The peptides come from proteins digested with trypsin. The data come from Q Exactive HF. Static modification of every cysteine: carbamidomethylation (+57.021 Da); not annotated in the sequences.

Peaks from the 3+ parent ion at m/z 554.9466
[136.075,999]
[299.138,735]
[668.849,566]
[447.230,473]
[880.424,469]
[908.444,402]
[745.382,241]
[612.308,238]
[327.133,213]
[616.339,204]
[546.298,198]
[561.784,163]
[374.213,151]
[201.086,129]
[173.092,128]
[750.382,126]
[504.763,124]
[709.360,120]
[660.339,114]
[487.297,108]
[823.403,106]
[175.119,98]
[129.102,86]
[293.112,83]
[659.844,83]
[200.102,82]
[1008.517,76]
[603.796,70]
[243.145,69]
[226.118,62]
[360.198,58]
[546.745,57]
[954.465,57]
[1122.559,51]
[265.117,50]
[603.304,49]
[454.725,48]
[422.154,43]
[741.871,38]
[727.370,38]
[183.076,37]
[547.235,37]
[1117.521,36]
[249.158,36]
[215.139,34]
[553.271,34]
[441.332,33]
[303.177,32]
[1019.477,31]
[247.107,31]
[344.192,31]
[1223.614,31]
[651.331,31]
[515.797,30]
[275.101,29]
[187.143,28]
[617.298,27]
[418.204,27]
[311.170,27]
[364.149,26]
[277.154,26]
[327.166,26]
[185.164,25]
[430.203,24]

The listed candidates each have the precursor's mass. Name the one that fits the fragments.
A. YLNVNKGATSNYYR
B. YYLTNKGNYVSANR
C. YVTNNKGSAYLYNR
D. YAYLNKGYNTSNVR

Option B, YYLTNKGNYVSANR. Matching b and y ions: 3 for A, 18 for B, 2 for C and 2 for D.

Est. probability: 99%
Interpreted peaks: 175.119 [y1], 360.198 [y3], 447.230 [y4], 546.298 [y5], 709.360 [y6], 823.403 [y7], 880.424 [y8], 1008.517 [y9], 504.763 [y9^2], 1122.559 [y10], 561.784 [y10^2], 1223.614 [y11], 612.308 [y11^2], 668.849 [y12^2], 750.382 [y13^2], 327.133 [b2], 954.465 [b8], 1117.521 [b9], 430.203 [y4-NH3], 553.271 [y10-NH3^2], 603.304 [y11-H2O^2], 603.796 [y11-NH3^2], 659.844 [y12-H2O^2], 660.339 [y12-NH3^2], 741.871 [y13-NH3^2], 299.138 [a2], 187.143 [internal-LT-CO], 215.139 [internal-LT], 243.145 [internal-NK], 249.158 [internal-YL-CO], 277.154 [internal-YL], 344.192 [internal-TNK], 136.075 [immonium Y]